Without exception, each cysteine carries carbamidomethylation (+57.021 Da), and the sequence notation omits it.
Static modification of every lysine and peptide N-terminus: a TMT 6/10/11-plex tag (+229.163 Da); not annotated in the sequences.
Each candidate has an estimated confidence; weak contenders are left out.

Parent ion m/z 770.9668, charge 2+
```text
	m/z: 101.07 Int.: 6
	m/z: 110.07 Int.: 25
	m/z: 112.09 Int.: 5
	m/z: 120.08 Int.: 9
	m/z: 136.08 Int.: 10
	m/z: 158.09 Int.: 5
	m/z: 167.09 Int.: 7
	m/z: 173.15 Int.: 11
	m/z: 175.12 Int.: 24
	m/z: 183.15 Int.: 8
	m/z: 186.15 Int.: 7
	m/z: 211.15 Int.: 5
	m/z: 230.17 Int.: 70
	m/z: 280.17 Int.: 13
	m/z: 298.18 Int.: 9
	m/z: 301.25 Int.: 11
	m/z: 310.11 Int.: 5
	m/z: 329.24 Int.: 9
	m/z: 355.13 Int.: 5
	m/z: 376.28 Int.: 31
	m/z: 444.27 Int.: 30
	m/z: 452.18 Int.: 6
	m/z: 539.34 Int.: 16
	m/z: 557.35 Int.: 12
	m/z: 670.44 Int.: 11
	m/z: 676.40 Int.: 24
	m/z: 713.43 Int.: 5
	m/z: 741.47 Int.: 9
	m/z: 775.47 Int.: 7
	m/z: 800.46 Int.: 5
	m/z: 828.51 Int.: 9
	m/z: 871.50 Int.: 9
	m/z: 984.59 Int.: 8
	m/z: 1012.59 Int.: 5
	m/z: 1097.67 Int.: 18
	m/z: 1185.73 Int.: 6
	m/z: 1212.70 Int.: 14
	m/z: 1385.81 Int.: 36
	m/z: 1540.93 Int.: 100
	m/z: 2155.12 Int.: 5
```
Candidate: VDLIASPSIIQR
Certainty: 0.99
Theoretical neutral mass: 1539.9187 Da | Backbone bonds with an ion: 8 of 11 | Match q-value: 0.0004
What each peak is:
ion	m/z
Q immonium	101.07
R-NH3 immonium	112.09
y1-NH3	158.09
y1	175.12
intact tag	230.17
internal-PSI-H2O	280.17
internal-PSI	298.18
a1	301.25
b1	329.24
b2	444.27
b3-H2O	539.34
b3	557.35
b4	670.44
y6	713.43
b5	741.47
y7	800.46
b6	828.51
y8	871.50
y9	984.59
b8	1012.59
y10	1097.67
y11	1212.70
precursor	1540.93

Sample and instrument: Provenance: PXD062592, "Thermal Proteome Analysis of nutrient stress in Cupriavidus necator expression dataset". organism=Cupriavidus necator H16. Experimental condition: strain: H16; material: cells. Protease: trypsin. The experiment used Q Exactive as its mass spectrometer. The software merged each recognised isotope cluster into one peak at charge 1.